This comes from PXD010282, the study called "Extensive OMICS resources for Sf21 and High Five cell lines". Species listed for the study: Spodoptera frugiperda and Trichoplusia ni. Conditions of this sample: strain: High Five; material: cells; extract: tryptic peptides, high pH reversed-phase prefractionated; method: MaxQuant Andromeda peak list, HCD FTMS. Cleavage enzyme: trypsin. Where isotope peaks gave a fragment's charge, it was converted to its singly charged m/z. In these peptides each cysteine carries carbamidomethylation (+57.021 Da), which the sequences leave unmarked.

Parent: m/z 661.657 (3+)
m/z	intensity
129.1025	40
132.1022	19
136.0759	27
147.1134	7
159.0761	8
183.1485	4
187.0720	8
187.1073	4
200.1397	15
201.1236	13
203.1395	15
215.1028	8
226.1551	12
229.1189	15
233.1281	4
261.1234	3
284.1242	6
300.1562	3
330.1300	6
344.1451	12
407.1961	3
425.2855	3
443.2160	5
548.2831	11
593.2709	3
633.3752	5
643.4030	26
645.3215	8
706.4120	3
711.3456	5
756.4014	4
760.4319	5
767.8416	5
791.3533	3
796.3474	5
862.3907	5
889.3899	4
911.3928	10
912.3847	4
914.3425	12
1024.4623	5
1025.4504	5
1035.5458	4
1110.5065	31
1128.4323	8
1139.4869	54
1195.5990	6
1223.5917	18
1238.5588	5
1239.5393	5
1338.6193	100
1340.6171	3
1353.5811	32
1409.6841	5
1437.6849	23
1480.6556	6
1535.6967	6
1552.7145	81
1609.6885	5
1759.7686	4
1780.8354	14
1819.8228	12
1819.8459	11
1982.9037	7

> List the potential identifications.
AKPKPQDDDDLDVDIDAI
Posterior probability: 0.98

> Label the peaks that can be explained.
132.1022 y1, 159.0761 int DA-CO, 187.0720 int DA, 187.1073 int DV-CO, 200.1397 b2, 201.1236 int DL-CO, 203.1395 y2, 215.1028 int DV, 226.1551 int KP, 229.1189 int DL, 300.1562 y3-H2O, 330.1300 int DVD, 344.1451 int DDL, 425.2855 b4, 443.2160 int DLDV, 633.3752 b6-NH3, 1110.5065 b10, 1195.5990 a11, 1223.5917 b11, 1338.6193 b12, 1409.6841 a13, 1437.6849 b13, 1535.6967 b14-NH3, 1552.7145 b14, 1780.8354 b16

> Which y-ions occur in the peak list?
y1 and y2.

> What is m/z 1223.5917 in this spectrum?
Identity of m/z 1223.5917: b11 - the first 11 residues (AKPKPQDDDDL), charge 1+.